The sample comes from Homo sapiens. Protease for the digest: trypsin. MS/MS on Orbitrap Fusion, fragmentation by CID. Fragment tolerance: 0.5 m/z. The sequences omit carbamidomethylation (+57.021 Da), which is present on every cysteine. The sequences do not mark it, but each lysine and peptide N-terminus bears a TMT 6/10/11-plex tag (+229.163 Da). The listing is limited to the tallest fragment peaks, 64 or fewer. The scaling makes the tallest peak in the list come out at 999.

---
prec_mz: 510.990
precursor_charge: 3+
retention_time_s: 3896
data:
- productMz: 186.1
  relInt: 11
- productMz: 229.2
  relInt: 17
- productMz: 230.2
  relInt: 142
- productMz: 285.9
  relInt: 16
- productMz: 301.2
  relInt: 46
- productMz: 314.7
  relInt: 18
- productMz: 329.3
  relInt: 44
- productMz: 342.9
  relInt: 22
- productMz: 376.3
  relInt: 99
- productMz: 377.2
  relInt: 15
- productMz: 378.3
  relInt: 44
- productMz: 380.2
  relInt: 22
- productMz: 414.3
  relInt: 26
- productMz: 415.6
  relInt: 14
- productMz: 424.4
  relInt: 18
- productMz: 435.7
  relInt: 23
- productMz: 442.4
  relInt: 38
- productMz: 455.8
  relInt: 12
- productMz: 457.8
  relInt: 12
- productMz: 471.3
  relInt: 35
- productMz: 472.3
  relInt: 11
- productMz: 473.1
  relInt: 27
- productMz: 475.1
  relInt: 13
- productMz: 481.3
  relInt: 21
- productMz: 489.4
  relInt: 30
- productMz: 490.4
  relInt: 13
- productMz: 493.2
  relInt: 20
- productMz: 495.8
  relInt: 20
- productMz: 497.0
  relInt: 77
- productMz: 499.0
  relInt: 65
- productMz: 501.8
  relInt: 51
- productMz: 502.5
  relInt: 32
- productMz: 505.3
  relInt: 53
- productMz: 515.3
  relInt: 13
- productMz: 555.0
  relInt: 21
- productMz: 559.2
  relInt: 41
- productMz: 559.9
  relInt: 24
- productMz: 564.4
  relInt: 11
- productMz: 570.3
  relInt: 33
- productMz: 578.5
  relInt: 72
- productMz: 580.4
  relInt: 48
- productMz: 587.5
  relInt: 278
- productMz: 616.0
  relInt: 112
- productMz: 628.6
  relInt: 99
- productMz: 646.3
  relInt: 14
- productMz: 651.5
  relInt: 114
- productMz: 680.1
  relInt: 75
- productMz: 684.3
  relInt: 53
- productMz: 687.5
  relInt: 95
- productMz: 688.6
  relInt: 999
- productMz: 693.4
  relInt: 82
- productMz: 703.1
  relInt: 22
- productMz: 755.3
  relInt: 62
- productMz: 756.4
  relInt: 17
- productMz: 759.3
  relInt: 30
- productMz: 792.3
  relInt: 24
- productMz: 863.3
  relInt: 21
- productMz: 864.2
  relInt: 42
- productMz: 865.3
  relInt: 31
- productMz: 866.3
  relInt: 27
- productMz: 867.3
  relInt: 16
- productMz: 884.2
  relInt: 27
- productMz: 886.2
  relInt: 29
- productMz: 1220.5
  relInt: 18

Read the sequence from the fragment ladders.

The precursor at m/z 510.990 with charge 3+ has a neutral mass of 1529.948 Da.

b ladder from the N-terminus, baseline proton = 1.007:
b1 301.2: +300.2 = A with the terminal +229.16
b2 414.3: +113.1 = L/I
b3 471.3: +57.0 = G
b4 570.3: +99.0 = V
b5 684.3: +114.0 = N
b6 755.3: +71.0 = A
Going from the last b ion to the whole peptide (MH+ minus water): 757.6 = a gap of unknown composition

The steps fix ALGVNA<757.6>, where a mass stands for residues that they leave open. Each L may be isoleucine.

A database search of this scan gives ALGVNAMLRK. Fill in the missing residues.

Gap 757.6 -> MLRK[TMT6plex] (757.484)
Total: 1529.948 Da calculated, 1529.948 Da from the precursor.

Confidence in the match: 99%
Identified fragments: 376.3 -> y1 | 481.3 -> y6 2+ | 616.0 -> y9 2+ | 301.2 -> b1 | 414.3 -> b2 | 471.3 -> b3 | 570.3 -> b4 | 684.3 -> b5 | 342.9 -> b5 2+ | 755.3 -> b6 | 378.3 -> b6 2+ | 578.5 -> b9 2+ | 628.6 -> y3-NH3 | 377.2 -> y1 iso1 | 472.3 -> b3 iso1 | 756.4 -> b6 iso1